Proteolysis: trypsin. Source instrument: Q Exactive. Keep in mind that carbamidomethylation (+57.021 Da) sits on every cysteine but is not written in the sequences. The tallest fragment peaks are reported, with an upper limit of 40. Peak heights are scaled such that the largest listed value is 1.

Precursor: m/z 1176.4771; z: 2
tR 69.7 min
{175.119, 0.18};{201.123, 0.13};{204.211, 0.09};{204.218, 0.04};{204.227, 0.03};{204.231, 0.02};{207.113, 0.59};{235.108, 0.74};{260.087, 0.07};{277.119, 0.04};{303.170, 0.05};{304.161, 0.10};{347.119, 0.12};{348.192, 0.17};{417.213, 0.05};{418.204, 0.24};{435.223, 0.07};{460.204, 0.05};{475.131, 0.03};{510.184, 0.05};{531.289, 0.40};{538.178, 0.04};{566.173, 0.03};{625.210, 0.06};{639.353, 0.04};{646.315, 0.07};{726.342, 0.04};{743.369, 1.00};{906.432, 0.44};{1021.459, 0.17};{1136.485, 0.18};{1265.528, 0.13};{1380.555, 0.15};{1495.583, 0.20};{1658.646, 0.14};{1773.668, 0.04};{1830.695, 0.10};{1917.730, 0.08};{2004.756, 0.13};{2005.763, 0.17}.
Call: SFISSGDYDDEDDYPDLNER 99%
Elemental formula: C99H138N24O43
Precursor mass error: +2.0 ppm
Backbone bonds with an ion: 18 of 19
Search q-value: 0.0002
Observed mass: 2350.940 Da
Residues the ladder does not order: S1-F2
Ions assigned:
743.369,y6
235.108,b2
207.113,a2
906.432,y7
531.289,y4
418.204,y3
1495.583,y12
175.119,y1
1136.485,y9
348.192,b3
1021.459,y8
2005.763,y17 isotope
1380.555,y11
1658.646,y13
1265.528,y10
201.123,internal IS
2004.756,y17
347.119,internal SSGD
1830.695,y15
304.161,y2
1917.730,y16
435.223,b4
646.315,y5
260.087,internal SGD
417.213,b4-H2O
1773.668,y14
726.342,y6-NH3
475.131,internal DDED